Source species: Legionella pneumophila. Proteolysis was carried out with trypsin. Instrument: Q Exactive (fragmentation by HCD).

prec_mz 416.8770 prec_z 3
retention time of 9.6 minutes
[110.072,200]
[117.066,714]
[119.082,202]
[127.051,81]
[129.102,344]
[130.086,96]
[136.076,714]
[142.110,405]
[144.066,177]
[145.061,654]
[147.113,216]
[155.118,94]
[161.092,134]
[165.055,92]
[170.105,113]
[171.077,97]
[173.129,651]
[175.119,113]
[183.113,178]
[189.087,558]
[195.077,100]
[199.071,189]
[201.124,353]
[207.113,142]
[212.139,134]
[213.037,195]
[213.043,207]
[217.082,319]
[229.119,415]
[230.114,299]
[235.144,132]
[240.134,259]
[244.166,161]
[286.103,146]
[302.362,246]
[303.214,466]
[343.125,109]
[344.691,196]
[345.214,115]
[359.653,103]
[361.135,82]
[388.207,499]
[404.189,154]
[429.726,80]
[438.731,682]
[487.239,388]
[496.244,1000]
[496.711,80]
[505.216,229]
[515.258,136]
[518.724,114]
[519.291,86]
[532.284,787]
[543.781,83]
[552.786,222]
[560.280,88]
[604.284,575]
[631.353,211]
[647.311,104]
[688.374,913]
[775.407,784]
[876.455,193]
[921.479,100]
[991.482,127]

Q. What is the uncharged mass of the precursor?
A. Applying (m/z − 1.00728) × 3 yields 1247.609 Da.

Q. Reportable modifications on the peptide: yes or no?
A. Modifications to report: none.

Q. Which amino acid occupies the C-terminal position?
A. That is lysine (K).

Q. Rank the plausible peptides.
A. GSLDTSGVNDRK, probability 0.99

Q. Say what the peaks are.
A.
a2: 117.066
b2-H2O: 127.051
y1-H2O: 129.102
y1-NH3: 130.086
b2: 145.061
y1: 147.113
internal TS-CO: 161.092
internal TS-H2O: 171.077
internal SL-CO: 173.129
internal SL-H2O: 183.113
internal TS: 189.087
internal DT-H2O: 199.071
internal SL: 201.124
internal DT: 217.082
internal LD: 229.119
b3-H2O: 240.134
y2: 303.214
y6^2: 344.691
internal DTSG: 361.135
y7^2: 388.207
y8-H2O^2: 429.726
y8^2: 438.731
y9-H2O^2: 487.239
y9^2: 496.244
y4-NH3: 515.258
y4: 532.284
y10-H2O^2: 543.781
y10^2: 552.786
y5: 631.353
y6: 688.374
y7: 775.407
y8: 876.455
y9: 991.482